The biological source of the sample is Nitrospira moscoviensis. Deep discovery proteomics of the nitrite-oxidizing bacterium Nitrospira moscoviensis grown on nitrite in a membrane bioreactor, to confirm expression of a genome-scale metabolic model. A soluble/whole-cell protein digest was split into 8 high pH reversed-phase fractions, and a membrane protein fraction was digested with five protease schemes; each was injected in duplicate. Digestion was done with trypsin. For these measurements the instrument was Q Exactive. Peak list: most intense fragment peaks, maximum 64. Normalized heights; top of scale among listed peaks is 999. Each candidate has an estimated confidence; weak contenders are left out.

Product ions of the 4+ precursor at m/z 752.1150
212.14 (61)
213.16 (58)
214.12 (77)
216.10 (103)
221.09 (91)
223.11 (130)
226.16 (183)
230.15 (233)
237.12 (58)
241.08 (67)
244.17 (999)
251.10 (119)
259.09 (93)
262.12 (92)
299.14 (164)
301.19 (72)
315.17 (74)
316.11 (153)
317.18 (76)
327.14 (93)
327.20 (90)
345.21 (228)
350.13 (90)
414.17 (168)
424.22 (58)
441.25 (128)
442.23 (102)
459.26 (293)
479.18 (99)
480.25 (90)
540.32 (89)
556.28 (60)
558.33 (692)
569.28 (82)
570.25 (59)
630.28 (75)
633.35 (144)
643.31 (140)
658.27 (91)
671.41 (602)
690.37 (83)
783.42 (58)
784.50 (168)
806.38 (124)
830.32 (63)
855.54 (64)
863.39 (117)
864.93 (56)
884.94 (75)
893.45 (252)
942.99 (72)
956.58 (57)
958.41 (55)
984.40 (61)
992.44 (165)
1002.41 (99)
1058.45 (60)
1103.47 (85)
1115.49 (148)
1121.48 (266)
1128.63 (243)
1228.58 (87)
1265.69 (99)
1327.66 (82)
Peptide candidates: {"TKSYYYGEEVGYWNHGDTALIVNTPK": "99%"}
Modifications: none; Explained intensity: 86%; Bonds covered: 22 of 25; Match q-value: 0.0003; Observed mass: 3004.431 Da; Residues whose order the peaks leave open: T1-K2, G16-D17, P25-K26
Assignments: b2-18 = 212.14; internal IV = 213.16; internal VN = 214.12; internal NT = 216.10; internal YG = 221.09; internal SY-28 = 223.11; y2-18 = 226.16; b2 = 230.15; internal EE-18 = 241.08; y2 = 244.17; internal SY = 251.10; internal EE = 259.09; internal YY-28 = 299.14; internal VNT = 315.17; internal GEE = 316.11; b3 = 317.18; internal YY = 327.14; y3-18 = 327.20; y3 = 345.21; internal YGE = 350.13; internal SYY = 414.17; y4-18 = 441.25; y4-17 = 442.23; y4 = 459.26; internal YGEE = 479.18; b4 = 480.25; y5-18 = 540.32; y5 = 558.33; y12^2+ = 633.35; b5 = 643.31; y6 = 671.41; y13^2+ = 690.37; y14^2+ = 783.42; y7 = 784.50; b6 = 806.38; y8 = 855.54; b7 = 863.39; y15^2+ = 864.93; y16-17^2+ = 884.94; y16^2+ = 893.45; y17^2+ = 942.99; y9 = 956.58; b8 = 992.44; b9-18 = 1103.47; b9 = 1121.48; y11 = 1128.63; y12 = 1265.69